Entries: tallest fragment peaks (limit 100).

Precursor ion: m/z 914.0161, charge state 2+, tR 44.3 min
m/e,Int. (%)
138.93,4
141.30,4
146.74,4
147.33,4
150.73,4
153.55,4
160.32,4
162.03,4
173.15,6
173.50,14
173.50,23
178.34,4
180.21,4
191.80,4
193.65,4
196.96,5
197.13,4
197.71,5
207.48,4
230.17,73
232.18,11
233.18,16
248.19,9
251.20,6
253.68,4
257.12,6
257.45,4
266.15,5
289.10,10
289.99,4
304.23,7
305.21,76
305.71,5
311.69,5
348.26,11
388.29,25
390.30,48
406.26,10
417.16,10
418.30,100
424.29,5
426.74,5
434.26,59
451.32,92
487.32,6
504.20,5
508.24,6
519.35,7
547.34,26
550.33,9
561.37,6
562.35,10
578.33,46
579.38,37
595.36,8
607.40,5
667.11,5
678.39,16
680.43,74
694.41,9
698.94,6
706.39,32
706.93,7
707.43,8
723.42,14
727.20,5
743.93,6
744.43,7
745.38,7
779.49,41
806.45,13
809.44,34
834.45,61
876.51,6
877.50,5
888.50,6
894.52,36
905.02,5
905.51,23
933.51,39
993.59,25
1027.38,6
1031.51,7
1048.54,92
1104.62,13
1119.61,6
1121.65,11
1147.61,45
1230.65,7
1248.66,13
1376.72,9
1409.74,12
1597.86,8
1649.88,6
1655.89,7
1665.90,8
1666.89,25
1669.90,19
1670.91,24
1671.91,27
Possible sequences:
1) [TMTpro]-LC[Carbamidomethyl]QQVDVTQK[TMTpro] (almost certain, 99%)
PTMs: a TMTpro tag on the N-terminus, carbamidomethylation on C2 and a TMTpro tag on K10
Chemical formula: C66[13C]14H137N17[15N]4O24S
Monoisotopic mass: 1826.0217 Da
Share of listed intensity explained: 60%
Bond coverage: 9 of 9
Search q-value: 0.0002
From protein: Mitofusin-1 (Mfn1, Q8R4Z9)
Residues: 680-689
Precursor neutral mass: 1826.018 Da
Stretches of unproven order: none
Assignments: int(QQ) = 257.12 | int(C[Carbamidomethyl]Q) = 289.10 | cleaved tag = 305.21 | a1 = 390.30 | int(C[Carbamidomethyl]QQ) = 417.16 | b1 = 418.30 | y1 = 451.32 | a2 = 550.33 | y2-H2O = 561.37 | y2-NH3 = 562.35 | b2 = 578.33 | y2 = 579.38 | a3 = 678.39 | y3 = 680.43 | b3 = 706.39 | y4 = 779.49 | a4 = 806.45 | b4 = 834.45 | y5-H2O = 876.51 | y5-NH3 = 877.50 | y5 = 894.52 | p-H2O++ = 905.02 | p-NH3++ = 905.51 | b5 = 933.51 | y6 = 993.59 | b6-NH3 = 1031.51 | b6 = 1048.54 | y7-NH3 = 1104.62 | y7 = 1121.65 | b7 = 1147.61 | b8-H2O = 1230.65 | b8 = 1248.66 | b9 = 1376.72 | y9 = 1409.74

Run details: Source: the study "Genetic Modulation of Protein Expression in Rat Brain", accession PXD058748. Sample source (organism): Rattus norvegicus. Sample conditions: material: whole brain. Digestion: trypsin. Instrument: Orbitrap Fusion, HCD.